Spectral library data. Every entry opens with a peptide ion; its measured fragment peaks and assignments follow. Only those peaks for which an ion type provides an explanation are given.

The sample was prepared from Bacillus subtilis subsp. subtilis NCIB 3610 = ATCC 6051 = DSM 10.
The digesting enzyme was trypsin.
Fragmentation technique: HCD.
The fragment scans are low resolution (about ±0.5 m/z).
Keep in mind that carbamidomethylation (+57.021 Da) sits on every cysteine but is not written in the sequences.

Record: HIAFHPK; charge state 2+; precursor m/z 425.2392
<peaks>
223.16: I = 1.00 <a2>
226.14: I = 0.27 <y2-H2O or b4-H2O++>
244.18: I = 0.95 <y2>
251.20: I = 0.51 <b2>
304.06: I = 0.23 <b3-H2O>
322.23: I = 0.13 <b3>
381.17: I = 0.11 <y3>
382.14: I = 0.02 <y3 13C>
441.16: I = 0.20 <a4>
469.16: I = 0.38 <b4>
470.14: I = 0.07 <b4 13C>
528.26: I = 0.05 <y4>
599.24: I = 0.60 <y5>
600.26: I = 0.11 <y5 13C>
606.20: I = 0.28 <b5>
607.21: I = 0.08 <b5 13C>
712.32: I = 0.32 <y6>
713.32: I = 0.08 <y6 13C>
</peaks>
Confidence: 0.99